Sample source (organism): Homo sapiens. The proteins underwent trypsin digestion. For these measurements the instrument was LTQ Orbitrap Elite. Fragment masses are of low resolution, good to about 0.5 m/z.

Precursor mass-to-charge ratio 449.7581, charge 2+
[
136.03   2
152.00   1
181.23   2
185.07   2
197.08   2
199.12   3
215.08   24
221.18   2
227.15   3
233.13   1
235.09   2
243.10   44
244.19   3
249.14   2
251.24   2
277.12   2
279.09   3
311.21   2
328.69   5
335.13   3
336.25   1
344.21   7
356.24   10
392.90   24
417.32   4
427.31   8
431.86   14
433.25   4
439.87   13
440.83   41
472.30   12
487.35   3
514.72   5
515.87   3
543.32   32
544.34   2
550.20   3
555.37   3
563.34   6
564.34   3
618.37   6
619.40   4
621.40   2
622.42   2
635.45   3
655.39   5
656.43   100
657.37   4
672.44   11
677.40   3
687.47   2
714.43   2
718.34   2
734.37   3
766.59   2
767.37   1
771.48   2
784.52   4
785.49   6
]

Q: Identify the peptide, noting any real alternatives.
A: LELAQYR(+6.02)
Probability correct: 99%

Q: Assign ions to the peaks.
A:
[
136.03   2 immonium Y
152.00   1 ?
181.23   2 y1
185.07   2 ?
197.08   2 ?
199.12   3 ?
215.08   24 a2
221.18   2 ?
227.15   3 ?
233.13   1 ?
235.09   2 ?
243.10   44 b2
244.19   3 ?
249.14   2 ?
251.24   2 ?
277.12   2 ?
279.09   3 ?
311.21   2 ?
328.69   5 y5 2+
335.13   3 ?
336.25   1 ?
344.21   7 y2
356.24   10 b3
392.90   24 ?
417.32   4 ?
427.31   8 b4
431.86   14 ?
433.25   4 ?
439.87   13 ?
440.83   41 parent-H2O 2+
472.30   12 y3
487.35   3 ?
514.72   5 ?
515.87   3 ?
543.32   32 y4
544.34   2 y4 13C
550.20   3 ?
555.37   3 b5
563.34   6 ?
564.34   3 ?
618.37   6 ?
619.40   4 ?
621.40   2 ?
622.42   2 ?
635.45   3 ?
655.39   5 ?
656.43   100 y5
657.37   4 y5 13C
672.44   11 ?
677.40   3 ?
687.47   2 ?
714.43   2 ?
718.34   2 ?
734.37   3 ?
766.59   2 ?
767.37   1 ?
771.48   2 ?
784.52   4 ?
785.49   6 y6
]

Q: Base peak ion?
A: m/z 656.43: y5, the last 5 residues (LAQYR), charge 1+.